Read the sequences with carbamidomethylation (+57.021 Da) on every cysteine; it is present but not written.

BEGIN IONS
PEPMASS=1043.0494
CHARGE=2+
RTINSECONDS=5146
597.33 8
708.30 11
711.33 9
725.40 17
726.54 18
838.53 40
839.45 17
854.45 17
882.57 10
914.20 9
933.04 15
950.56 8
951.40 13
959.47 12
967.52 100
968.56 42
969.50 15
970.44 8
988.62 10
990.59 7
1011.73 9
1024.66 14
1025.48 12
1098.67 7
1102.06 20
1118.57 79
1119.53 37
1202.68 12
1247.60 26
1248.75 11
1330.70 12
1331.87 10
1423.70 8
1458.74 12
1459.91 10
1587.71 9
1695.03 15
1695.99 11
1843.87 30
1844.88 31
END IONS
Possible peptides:
1) LKPGDTIIEPTSGNTGIGLAM: 0.90
Chemical formula: C90H153N23O31S
Theoretical neutral mass: 2084.0824 Da
Precursor mass error: +0.9 ppm
Explained intensity: 66%
Backbone bonds with an ion: 7 of 20
Protein: Cysteine synthase (HNR31_003544, A0A7W0BZF2)
Measured neutral mass: 2084.084 Da
Specificity: one end was not made by the enzyme
Labelled peaks: 708.30: b7-17; 725.40: b7; 838.53: b8; 839.45: b8 M+1; 933.04: b19^2; 950.56: b9-17; 967.52: b9; 968.56: b9 M+1; 1118.57: y12; 1119.53: y12 M+1; 1247.60: y13; 1248.75: y13 M+1; 1423.70: b14; 1695.03: b17; 1695.99: b17 M+1; 1843.87: y19; 1844.88: y19 M+1

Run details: This one is from Thermaerobacillus caldiproteolyticus. Secreted proteases of a thermophilic deep-sea hydrothermal vent bacterium were surveyed to understand its role in organic nitrogen degradation. The strain was grown in casein medium and the culture supernatant proteome was analysed in a single run. Sample conditions: strain: 1A02591; material: culture supernatant (secretome); medium: casein medium (0.3% casein, 0.2% yeast extract, artificial seawater, pH 7.5); time: 12 h growth at 55°C; extract: TCA/acetone precipitated proteins, trypsin digest; genome: JAEILW000000000. Proteins were proteolysed with trypsin. The measurements used LTQ Orbitrap Elite as the mass spectrometer and CID for fragmentation. Low-resolution MS/MS; allow 0.5 m/z on fragment masses.